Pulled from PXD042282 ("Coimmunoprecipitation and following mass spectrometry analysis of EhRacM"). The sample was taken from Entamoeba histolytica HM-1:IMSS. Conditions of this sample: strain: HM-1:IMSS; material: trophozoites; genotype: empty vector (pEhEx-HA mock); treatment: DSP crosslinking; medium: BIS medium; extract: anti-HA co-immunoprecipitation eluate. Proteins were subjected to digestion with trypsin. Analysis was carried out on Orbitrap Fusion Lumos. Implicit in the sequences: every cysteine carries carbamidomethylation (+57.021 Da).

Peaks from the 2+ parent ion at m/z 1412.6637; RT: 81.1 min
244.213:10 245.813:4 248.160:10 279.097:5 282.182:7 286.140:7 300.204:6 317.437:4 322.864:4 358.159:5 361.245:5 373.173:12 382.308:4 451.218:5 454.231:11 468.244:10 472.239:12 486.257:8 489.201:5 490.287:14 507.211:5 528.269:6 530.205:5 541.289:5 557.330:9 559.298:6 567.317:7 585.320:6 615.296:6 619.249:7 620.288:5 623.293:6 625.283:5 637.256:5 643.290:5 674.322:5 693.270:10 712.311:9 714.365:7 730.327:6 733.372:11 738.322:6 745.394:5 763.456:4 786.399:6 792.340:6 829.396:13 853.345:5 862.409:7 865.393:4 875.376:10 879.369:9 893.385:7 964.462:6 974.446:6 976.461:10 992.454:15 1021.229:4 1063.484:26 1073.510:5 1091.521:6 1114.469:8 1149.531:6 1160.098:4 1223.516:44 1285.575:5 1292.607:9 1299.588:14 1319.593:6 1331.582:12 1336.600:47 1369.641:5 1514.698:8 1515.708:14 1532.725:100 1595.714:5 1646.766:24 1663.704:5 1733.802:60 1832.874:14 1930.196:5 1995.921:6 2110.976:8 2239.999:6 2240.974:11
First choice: VSLGDIEDYVSNPVLCSNENEELTK, probability 99%
Theoretical neutral mass: 2823.3120 Da; Mass error: +0.3 ppm; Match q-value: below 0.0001; From protein: Acyl-coA synthetase, putative (EHI_131880, C4M5D7); Position in protein: 615-639; Protein's organism: Entamoeba histolytica; Measured neutral mass: 2823.313 Da; Order not fixed by the main ion series: V1-S2, L3-D5, P13-V14, N20-E21, T24-K25
Assignments: [(248.160, "y2"), (361.245, "y3"), (490.287, "y4"), (733.372, "y6"), (862.409, "y7"), (976.461, "y8"), (1063.484, "y9"), (1223.516, "y10"), (1336.600, "y11"), (1532.725, "y13"), (1646.766, "y14"), (1733.802, "y15"), (1832.874, "y16"), (1995.921, "y17"), (2110.976, "y18"), (2239.999, "y19"), (1319.593, "y23^2"), (472.239, "b5"), (585.320, "b6"), (714.365, "b7"), (829.396, "b8"), (992.454, "b9"), (1091.521, "b10"), (1292.607, "b12"), (1514.698, "y13-H2O"), (1515.708, "y13-NH3"), (282.182, "b3-H2O"), (454.231, "b5-H2O"), (567.317, "b6-H2O"), (974.446, "b9-H2O"), (1073.510, "b10-H2O"), (557.330, "a6"), (964.462, "a9"), (279.097, "internal DY"), (286.140, "internal LGD"), (358.159, "internal DIE"), (373.173, "internal SLGD"), (507.211, "internal EDYV")]